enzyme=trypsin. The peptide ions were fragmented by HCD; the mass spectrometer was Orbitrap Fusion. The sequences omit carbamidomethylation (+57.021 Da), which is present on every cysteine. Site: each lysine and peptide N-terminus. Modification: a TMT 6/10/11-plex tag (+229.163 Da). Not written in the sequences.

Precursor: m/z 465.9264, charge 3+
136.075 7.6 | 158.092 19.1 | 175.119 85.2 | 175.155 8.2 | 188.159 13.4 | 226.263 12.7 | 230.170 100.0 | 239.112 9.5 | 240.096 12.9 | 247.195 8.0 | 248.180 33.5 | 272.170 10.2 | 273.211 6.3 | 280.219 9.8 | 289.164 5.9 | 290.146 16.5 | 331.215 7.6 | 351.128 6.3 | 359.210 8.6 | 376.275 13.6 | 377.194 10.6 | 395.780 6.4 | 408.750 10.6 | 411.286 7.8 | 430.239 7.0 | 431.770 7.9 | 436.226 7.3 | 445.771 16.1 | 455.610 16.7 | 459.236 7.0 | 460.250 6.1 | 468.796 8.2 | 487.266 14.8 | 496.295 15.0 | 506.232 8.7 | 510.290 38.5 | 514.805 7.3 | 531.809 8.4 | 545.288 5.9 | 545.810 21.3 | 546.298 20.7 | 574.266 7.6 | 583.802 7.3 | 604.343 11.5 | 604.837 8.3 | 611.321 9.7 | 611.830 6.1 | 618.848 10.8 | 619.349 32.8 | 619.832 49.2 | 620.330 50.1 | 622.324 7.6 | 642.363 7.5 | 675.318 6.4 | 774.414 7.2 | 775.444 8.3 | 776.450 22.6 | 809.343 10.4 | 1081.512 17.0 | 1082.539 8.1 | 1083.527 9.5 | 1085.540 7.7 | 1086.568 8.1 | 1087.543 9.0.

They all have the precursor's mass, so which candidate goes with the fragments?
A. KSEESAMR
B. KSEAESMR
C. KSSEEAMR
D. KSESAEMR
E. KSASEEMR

Option C, KSSEEAMR. Matched b and y ions by option: 6 for A, 4 for B, 8 for C, 6 for D and 4 for E.

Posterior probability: 95%
Explained peaks: y1 175.119; y3 377.194; y4 506.232; y7 809.343; b4(2+) 445.771; b5(2+) 510.290; b6(2+) 545.810; b7(2+) 611.321; y1-17 158.092; precursor-17(3+) 460.250; intact tag 230.170